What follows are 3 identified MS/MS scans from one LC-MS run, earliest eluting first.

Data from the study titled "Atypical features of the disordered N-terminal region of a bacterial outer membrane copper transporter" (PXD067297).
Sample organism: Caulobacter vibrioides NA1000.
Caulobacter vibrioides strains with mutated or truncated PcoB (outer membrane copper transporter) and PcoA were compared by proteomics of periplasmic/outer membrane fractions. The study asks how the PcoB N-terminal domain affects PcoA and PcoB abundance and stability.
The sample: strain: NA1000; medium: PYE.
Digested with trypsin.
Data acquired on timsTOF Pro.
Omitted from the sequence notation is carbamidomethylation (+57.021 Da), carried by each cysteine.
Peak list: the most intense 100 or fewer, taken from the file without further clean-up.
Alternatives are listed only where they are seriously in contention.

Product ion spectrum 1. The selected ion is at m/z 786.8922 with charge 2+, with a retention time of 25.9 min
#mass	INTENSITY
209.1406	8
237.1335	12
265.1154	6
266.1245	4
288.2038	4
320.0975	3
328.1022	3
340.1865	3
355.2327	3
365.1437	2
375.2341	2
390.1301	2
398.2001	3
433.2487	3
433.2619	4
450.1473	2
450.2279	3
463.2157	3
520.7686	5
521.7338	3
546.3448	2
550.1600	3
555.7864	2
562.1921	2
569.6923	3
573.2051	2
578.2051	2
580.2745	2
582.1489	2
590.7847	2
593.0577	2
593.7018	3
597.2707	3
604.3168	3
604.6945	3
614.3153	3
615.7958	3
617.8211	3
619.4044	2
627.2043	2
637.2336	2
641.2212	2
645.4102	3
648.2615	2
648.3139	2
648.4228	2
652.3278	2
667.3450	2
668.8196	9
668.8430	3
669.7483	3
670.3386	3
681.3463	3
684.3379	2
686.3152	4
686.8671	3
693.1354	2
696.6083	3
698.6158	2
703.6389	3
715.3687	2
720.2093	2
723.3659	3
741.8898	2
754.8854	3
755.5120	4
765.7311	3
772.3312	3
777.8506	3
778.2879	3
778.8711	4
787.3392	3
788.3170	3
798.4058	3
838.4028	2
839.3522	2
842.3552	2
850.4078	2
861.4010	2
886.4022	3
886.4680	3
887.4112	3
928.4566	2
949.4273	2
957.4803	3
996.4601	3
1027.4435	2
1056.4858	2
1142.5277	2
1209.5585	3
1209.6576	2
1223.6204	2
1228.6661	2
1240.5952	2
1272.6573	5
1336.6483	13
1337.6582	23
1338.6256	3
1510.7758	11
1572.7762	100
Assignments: 597.2707 y5+ | 1027.4435 y9+ | 1336.6483 y12+ | 668.8196 y12++ | 237.1335 b2+ | 433.2619 b4+ | 546.3448 b5+ | 645.4102 b6+ | 1272.6573 y12-CH4SO+ | 209.1406 a2+ | 1572.7762 prec+
Proposed sequence: HVPVLVSEDM[Oxidation]VGM[Oxidation]K, 90%

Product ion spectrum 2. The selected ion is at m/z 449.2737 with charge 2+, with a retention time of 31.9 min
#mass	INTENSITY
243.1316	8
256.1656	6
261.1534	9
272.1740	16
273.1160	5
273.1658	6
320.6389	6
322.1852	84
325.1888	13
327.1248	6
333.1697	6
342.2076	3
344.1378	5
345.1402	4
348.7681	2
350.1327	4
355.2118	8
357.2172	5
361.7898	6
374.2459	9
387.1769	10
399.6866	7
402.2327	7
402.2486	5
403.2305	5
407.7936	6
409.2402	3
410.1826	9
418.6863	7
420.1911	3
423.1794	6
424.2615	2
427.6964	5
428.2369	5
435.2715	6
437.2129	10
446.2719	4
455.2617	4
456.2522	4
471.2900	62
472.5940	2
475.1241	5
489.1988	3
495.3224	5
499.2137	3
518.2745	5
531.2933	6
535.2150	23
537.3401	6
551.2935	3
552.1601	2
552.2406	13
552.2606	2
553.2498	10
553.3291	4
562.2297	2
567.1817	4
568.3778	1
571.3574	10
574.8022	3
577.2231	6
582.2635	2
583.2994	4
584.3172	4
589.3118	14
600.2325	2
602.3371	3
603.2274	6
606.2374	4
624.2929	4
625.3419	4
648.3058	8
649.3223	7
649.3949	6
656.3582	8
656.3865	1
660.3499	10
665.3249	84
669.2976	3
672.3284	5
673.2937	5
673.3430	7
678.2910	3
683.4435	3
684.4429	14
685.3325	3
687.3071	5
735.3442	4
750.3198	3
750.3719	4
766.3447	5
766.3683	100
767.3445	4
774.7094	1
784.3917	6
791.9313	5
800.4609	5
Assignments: 261.1534 y2+ | 374.2459 y3+ | 471.2900 y4+ | 683.4435 y6+ | 357.2172 y3-NH3+ | 553.3291 y5-NH3+ | 409.2402 b4-H2O+
Proposed sequence: DVLVPLNK, 90%

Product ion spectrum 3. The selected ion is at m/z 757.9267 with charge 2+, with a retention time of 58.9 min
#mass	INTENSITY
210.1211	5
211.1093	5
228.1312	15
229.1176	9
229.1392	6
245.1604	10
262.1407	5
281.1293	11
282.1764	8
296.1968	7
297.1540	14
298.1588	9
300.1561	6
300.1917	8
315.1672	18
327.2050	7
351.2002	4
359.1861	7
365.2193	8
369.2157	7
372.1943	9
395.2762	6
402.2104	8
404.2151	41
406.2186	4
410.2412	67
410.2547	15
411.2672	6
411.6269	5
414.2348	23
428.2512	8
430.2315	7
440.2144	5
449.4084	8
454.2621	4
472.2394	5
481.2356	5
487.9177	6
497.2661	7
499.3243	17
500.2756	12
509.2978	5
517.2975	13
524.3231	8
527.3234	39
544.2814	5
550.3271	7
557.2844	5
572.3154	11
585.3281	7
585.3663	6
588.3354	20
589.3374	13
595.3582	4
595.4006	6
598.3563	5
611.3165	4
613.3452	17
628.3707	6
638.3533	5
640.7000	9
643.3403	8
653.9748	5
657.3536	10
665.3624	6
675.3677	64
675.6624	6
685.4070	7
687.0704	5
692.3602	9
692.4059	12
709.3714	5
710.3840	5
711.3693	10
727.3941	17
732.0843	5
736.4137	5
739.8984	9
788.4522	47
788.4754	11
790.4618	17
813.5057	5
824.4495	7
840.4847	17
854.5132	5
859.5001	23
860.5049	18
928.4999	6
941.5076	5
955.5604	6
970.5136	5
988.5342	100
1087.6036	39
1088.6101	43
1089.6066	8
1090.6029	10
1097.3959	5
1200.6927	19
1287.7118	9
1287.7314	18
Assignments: 262.1407 y2+ | 404.2151 y4+ | 517.2975 y5+ | 588.3354 y6+ | 675.3677 y7+ | 788.4522 y8+ | 859.5001 y9+ | 988.5342 y10+ | 1087.6036 y11+ | 1200.6927 y12+ | 1287.7118 y13+ | 228.1312 b2+ | 315.1672 b3+ | 428.2512 b4+ | 527.3234 b5+ | 727.3941 b7+ | 840.4847 b8+ | 500.2756 y5-NH3+ | 657.3536 y7-H2O+ | 970.5136 y10-H2O+ | 210.1211 b2-H2O+ | 211.1093 b2-NH3+ | 297.1540 b3-H2O+ | 410.2412 b4-H2O+ | 638.3533 b6-H2O+ | 499.3243 a5+ | 229.1176 int(VE) | 300.1561 int(VEA) | 300.1917 int(SLV) | 327.2050 int(AIAA) | 589.3374 y6+ isotope | 860.5049 y9+ isotope | 1088.6101 y11+ isotope | 1089.6066 y11+ 2nd isotope
Proposed sequence: NLSLVEALSAIAADK, 99%